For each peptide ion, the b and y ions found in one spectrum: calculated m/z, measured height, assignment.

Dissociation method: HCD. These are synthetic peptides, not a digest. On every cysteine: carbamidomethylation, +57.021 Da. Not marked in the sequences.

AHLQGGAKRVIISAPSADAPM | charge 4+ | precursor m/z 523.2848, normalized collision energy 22
247.111,999 (y2);
591.664,909 (b18 3+);
615.343,320 (b19 3+);
886.992,280 (b18 2+);
701.917,160 (b14 2+);
529.642,70 (b16 3+);
318.148,40 (y3);
553.321,40 (b17 3+);
793.960,40 (b16 2+);
209.103,30 (b2);
468.281,30 (b14 3+);
500.632,30 (b15 3+);
150.058,20 (y1);
622.883,20 (b12 2+);
666.399,20 (b13 2+);
829.478,20 (b17 2+)

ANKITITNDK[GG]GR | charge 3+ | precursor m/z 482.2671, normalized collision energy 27
703.348,999 (y5);
804.396,689 (y6);
589.305,679 (y4);
641.398,639 (b6);
528.314,529 (b5);
474.278,410 (y3);
232.140,390 (y2);
402.702,340 (y6 2+);
427.266,220 (b4);
314.182,200 (b3);
566.309,180 (y9 2+);
509.767,140 (y8 2+);
352.178,120 (y5 2+);
742.446,120 (b7);
917.480,100 (y7);
295.156,90 (y4 2+);
371.727,80 (b7 2+);
459.244,80 (y7 2+);
1018.528,70 (y8);
264.661,50 (b5 2+);
630.357,50 (y10 2+);
175.119,40 (y1);
237.643,40 (y3 2+);
486.261,20 (b9 2+)

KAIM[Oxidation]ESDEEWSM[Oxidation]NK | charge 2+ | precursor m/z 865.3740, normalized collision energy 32
495.223,999 (y4);
261.156,937 (y2);
1049.446,812 (b9);
313.223,687 (b3);
681.302,624 (y5);
1141.447,562 (y9);
200.139,437 (b2);
939.388,437 (y7);
1270.489,437 (y10);
408.191,375 (y3);
791.360,375 (b7);
810.345,375 (y6);
147.113,312 (y1);
920.403,187 (b8);
589.301,125 (b5);
765.808,125 (y12 2+);
1054.415,125 (y8);
1322.557,125 (b11);
1417.525,125 (y11)

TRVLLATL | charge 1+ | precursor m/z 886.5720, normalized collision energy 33
755.477,999 (b7);
654.430,866 (b6);
258.156,833 (b2);
583.393,799 (b5);
470.309,566 (b4);
357.224,533 (b3);
785.524,333 (y7);
304.187,166 (y3)

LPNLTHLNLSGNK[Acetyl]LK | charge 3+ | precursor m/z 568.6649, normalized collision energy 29
795.952,999 (y14 2+);
747.425,590 (y13 2+);
688.399,344 (y6);
452.256,262 (b8 2+);
601.367,246 (y5);
915.526,246 (y8);
147.113,213 (y1);
690.404,197 (y12 2+);
801.483,164 (y7);
583.338,131 (y10 2+);
633.862,115 (y11 2+);
676.378,115 (b6);
338.692,98 (b6 2+);
1028.610,98 (y9);
211.144,82 (b2);
260.197,82 (y2);
722.899,82 (b13 2+);
325.187,49 (b3);
430.302,33 (y3);
779.441,33 (b14 2+);
903.505,33 (b8);
301.187,16 (y5 2+);
508.798,16 (b9 2+)

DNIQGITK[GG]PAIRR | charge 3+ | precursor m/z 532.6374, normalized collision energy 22
627.375,999 (y10 2+);
563.346,929 (y9 2+);
230.077,360 (b2);
683.917,320 (y11 2+);
343.161,160 (b3);
478.293,150 (y7 2+);
534.835,80 (y8 2+);
471.220,40 (b4);
306.701,20 (y5 2+);
427.770,20 (y6 2+);
528.241,20 (b5);
641.325,10 (b6)

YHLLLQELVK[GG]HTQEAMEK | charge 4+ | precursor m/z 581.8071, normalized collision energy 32
527.298,999 (b4);
640.382,849 (b5);
657.827,789 (y10 2+);
414.214,759 (b3);
608.293,739 (y9 2+);
714.369,709 (y11 2+);
301.130,559 (b2);
778.891,500 (y12 2+);
147.113,400 (y1);
973.441,400 (y8);
897.483,290 (b7);
768.440,260 (b6);
836.382,250 (y7);
899.462,220 (y14 2+);
478.233,210 (y4);
276.155,140 (y2);
607.276,140 (y5);
842.920,130 (y13 2+);
1215.579,120 (y9);
407.196,100 (y3);
573.318,100 (b13 3+);
384.724,80 (b6 2+);
449.245,80 (b7 2+);
476.582,80 (y11 3+);
735.334,80 (y6);
438.887,70 (y10 3+);
487.224,70 (y8 2+)